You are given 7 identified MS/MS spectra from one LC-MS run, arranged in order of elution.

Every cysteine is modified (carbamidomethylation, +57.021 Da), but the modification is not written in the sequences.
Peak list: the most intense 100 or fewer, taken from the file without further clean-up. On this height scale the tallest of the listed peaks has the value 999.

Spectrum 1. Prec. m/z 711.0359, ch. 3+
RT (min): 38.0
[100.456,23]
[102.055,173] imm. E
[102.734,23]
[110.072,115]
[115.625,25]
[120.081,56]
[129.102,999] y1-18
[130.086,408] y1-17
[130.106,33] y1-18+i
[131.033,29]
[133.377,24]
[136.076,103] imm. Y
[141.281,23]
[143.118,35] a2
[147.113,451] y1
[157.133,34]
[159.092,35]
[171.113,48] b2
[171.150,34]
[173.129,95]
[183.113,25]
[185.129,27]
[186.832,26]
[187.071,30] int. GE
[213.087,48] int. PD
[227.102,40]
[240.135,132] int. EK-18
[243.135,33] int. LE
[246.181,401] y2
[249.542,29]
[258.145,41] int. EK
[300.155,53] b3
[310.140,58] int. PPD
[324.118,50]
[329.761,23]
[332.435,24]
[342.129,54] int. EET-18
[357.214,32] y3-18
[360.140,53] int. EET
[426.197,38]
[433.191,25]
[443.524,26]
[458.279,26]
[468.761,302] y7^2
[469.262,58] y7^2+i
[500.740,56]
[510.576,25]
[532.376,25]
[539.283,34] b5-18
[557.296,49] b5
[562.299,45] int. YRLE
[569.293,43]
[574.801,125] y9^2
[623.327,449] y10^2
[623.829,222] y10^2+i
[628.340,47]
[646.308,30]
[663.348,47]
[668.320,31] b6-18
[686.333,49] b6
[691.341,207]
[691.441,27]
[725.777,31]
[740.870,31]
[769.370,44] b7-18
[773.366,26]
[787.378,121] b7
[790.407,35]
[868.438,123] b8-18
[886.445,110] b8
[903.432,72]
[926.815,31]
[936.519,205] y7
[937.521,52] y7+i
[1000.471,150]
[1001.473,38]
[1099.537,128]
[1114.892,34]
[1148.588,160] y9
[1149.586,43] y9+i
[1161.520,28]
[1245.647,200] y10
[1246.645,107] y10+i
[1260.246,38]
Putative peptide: LGEKEETVPPDYRLEEVK
Chance of being right: 0.99
Not ruled out: n/a

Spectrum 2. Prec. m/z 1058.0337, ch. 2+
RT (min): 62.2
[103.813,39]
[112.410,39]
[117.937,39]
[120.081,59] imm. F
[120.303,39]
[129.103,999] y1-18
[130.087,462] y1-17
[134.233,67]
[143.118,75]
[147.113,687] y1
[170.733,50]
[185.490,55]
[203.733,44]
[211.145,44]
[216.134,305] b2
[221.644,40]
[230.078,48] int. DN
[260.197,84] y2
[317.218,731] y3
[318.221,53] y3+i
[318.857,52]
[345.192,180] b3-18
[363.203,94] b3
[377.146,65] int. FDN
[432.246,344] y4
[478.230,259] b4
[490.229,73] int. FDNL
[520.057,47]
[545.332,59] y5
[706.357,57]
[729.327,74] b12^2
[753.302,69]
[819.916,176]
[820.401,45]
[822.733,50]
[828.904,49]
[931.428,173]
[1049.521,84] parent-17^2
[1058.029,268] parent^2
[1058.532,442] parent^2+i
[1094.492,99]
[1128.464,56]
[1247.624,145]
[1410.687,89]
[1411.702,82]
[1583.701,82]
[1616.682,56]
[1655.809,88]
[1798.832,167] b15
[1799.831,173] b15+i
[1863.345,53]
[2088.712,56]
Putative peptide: SKFDNLYGCRESLIDGIK
Chance of being right: 0.99
Not ruled out: n/a

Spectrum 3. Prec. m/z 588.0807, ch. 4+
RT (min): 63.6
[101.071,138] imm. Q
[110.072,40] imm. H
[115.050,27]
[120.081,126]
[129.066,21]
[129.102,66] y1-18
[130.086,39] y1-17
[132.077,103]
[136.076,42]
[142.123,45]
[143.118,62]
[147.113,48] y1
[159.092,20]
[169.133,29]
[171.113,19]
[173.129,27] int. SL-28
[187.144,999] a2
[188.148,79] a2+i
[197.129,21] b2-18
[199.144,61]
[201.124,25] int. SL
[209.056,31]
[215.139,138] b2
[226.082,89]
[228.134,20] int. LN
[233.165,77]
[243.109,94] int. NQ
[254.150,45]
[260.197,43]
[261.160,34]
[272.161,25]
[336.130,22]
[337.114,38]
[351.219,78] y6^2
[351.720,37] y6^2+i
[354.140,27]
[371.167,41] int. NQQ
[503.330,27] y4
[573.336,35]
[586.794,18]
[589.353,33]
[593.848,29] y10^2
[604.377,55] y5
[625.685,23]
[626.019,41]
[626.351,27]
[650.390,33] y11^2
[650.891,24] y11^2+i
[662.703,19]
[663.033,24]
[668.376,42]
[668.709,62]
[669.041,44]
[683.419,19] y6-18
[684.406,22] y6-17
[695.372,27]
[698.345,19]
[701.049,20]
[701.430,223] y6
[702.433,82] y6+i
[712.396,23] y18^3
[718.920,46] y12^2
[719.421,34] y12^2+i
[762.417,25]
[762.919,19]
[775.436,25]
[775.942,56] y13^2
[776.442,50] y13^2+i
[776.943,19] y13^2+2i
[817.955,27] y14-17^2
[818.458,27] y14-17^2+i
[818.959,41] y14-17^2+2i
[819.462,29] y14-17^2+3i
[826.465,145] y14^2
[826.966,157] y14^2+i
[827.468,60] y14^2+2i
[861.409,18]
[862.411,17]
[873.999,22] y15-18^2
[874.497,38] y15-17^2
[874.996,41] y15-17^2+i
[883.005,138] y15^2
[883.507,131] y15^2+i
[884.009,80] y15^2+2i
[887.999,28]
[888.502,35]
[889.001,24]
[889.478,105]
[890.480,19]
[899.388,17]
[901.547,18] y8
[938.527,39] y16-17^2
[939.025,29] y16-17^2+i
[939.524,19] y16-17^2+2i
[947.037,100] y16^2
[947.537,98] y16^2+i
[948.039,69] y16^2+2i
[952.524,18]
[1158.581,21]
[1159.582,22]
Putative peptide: TLNQQLTNHIRESLPTLRSK
Chance of being right: 0.99
Not ruled out: n/a

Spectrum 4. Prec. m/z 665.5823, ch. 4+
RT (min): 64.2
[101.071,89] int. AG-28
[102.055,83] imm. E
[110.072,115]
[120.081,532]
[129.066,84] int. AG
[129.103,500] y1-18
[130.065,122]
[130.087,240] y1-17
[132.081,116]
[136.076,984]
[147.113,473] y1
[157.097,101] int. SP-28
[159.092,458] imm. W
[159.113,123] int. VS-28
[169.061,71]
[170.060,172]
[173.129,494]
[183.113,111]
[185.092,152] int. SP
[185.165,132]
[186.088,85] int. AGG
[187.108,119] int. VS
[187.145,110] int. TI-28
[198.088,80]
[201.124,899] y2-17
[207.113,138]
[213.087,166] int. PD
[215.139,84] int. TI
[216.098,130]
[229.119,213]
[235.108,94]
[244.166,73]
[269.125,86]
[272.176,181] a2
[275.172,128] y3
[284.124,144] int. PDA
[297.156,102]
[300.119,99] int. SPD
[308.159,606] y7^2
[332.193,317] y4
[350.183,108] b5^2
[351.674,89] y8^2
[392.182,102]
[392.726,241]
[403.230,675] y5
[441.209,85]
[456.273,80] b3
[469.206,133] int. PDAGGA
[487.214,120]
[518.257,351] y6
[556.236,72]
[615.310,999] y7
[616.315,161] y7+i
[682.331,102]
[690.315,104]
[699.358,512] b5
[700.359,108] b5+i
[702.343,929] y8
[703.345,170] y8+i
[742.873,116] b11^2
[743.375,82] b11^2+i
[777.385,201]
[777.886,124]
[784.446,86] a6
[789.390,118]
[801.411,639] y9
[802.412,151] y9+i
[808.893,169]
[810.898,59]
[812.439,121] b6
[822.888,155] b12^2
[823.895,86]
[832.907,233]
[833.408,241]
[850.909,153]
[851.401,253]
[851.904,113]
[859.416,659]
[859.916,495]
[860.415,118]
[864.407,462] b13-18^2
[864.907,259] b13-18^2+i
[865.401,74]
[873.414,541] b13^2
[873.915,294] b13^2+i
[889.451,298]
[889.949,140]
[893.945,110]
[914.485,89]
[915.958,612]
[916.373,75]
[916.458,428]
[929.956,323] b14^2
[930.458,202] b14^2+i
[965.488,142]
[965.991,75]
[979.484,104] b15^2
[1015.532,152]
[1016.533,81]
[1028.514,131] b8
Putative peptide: WIRENISEWRNCTIVSPDAGGAK
Chance of being right: 0.99
Not ruled out: n/a

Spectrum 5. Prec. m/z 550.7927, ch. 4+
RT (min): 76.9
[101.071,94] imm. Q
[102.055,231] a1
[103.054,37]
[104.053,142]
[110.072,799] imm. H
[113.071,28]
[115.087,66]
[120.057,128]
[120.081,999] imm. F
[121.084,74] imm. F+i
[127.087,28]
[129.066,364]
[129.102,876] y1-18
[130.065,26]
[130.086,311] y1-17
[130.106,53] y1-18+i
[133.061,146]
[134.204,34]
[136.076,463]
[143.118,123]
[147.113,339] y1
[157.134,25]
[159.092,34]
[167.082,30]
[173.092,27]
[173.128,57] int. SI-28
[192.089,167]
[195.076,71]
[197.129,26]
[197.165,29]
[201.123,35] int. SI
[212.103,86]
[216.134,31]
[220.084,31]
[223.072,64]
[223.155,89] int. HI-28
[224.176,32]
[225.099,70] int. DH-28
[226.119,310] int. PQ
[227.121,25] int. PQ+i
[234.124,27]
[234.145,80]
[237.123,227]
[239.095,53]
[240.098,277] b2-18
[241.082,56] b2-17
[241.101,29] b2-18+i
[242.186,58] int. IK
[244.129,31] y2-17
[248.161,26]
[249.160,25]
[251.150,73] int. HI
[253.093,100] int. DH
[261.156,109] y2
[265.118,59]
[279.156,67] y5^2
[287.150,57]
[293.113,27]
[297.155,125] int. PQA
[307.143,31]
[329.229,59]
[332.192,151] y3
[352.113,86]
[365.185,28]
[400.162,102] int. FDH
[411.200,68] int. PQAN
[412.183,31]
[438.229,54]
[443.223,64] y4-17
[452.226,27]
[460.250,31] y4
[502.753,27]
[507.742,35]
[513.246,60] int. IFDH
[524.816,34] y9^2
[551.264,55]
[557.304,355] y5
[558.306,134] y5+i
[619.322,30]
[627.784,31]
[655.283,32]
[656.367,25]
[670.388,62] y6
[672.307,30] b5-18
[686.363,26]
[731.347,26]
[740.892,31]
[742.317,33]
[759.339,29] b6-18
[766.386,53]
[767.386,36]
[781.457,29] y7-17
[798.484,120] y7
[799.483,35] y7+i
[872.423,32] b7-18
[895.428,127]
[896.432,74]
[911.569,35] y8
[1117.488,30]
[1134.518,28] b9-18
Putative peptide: EQEFRSIFDHIKLPQANK
Chance of being right: 0.99
Not ruled out: n/a

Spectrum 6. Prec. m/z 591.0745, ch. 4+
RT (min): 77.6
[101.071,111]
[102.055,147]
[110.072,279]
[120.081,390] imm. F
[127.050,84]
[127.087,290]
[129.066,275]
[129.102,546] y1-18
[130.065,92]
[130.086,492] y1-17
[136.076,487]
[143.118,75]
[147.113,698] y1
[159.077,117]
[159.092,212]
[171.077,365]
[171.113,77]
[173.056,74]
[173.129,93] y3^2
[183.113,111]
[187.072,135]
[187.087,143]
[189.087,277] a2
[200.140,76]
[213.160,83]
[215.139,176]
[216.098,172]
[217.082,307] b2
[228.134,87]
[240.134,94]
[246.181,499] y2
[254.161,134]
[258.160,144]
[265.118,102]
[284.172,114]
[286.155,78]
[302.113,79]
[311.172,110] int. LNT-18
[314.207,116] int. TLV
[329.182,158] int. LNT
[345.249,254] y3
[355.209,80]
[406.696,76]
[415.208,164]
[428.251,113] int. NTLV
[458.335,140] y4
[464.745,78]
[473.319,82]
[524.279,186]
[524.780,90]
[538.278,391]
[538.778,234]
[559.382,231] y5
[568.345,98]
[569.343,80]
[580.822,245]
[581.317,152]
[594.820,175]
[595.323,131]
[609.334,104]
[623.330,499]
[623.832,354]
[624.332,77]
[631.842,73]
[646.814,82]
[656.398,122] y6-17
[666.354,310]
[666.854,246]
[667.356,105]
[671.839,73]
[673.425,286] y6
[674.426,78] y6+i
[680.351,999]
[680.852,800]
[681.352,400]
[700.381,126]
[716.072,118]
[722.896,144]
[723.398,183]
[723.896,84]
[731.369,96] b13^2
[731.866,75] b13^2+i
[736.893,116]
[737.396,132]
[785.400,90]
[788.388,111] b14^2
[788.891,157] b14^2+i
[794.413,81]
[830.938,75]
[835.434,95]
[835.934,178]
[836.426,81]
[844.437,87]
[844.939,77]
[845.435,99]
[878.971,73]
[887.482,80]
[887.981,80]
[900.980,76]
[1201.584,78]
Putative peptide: TDPRSMNSRVFIGNLNTLVVK
Chance of being right: 0.90
Not ruled out: n/a
Probably co-isolated: VWDAVSGDELMTLAHK/3 at m/z 591.29, with y2 284.172 | b2 286.155 | y3 355.209 | y5 569.343 | y6 700.381 | y11 1201.584

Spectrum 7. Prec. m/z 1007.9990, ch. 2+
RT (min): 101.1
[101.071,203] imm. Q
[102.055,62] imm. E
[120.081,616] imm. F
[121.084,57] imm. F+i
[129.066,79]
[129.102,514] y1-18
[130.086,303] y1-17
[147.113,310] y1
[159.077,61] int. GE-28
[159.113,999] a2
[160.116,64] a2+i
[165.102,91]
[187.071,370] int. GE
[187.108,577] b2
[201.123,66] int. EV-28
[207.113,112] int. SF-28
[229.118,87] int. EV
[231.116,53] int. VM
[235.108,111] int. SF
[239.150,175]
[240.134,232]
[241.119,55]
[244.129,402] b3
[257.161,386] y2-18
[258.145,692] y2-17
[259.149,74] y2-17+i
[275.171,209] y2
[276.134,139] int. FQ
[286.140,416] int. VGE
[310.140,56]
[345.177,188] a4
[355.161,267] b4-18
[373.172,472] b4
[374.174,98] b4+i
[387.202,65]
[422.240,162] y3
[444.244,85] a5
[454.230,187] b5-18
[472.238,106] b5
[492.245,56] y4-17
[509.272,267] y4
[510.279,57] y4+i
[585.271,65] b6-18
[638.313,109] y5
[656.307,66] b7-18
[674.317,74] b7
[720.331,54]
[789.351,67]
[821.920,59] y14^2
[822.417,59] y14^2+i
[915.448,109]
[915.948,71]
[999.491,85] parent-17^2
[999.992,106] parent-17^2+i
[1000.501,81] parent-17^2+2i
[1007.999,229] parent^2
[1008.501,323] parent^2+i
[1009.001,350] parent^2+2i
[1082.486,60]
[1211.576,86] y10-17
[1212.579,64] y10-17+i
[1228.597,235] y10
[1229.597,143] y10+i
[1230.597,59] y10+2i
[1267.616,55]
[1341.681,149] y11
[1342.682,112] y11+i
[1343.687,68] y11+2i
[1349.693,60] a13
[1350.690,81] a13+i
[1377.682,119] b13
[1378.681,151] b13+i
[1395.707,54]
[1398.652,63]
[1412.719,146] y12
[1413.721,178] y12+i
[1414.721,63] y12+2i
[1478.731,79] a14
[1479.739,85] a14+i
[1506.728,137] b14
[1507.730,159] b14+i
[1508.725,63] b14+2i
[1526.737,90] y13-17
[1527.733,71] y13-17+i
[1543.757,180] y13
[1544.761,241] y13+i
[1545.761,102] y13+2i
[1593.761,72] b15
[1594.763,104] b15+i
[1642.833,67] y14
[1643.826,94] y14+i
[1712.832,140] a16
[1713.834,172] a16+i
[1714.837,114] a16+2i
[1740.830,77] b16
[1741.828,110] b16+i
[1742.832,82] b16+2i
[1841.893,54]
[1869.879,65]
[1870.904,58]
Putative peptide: SVGEVMAIGRTFEESFQK
Chance of being right: 0.99
Not ruled out: n/a

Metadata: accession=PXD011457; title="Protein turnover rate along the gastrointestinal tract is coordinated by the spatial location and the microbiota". In terms of species, the sample is from Mus musculus. Cleavage enzyme: trypsin. The data were collected using HCD fragmentation.